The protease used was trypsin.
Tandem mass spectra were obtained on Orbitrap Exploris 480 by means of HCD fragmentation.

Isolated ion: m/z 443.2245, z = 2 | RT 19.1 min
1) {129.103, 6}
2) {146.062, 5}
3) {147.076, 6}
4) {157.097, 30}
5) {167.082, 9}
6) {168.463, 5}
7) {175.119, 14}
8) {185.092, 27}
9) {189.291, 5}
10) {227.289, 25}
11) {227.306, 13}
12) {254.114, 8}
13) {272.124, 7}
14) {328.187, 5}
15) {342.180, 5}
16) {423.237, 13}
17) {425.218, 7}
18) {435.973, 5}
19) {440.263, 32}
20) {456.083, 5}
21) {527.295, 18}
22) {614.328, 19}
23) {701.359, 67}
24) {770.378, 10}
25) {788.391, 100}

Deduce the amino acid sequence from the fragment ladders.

Precursor: m/z 443.2245; charge: 2+; neutral mass: 884.434 Da.

Start at 19.018 (water plus a proton) and follow the y series from the C-terminus:
y1 175.119: +156.101 = R
y(n) 440.263: +265.144 = possibly H + K
y(n) 527.295: +87.032 = S
y(n) 614.328: +87.033 = S
y(n) 701.359: +87.031 = S
y(n) 788.391: +87.032 = S
MH+ - last y ion: 97.05 = P

Take a proton (1.007) as the start and read the b series from the N-terminus:
b2 185.092: +184.085 = possibly P + S
b3 272.124: +87.032 = S

These singly charged ions give only part of the sequence: PSSSS[265.144]R.

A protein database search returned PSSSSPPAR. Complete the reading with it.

265.144 = PPA (calculated 265.143)
Its calculated mass is 884.435 Da, and the precursor gives 884.434.

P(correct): 0.99
Fragment ions:
ion	m/z
a2	157.097
b2-H2O	167.082
y1	175.119
b2	185.092
b3-H2O	254.114
b3	272.124
y7-H2O 2+	342.180
y4-NH3	423.237
y4	440.263
y5	527.295
y6	614.328
y7	701.359
y8-H2O	770.378
y8	788.391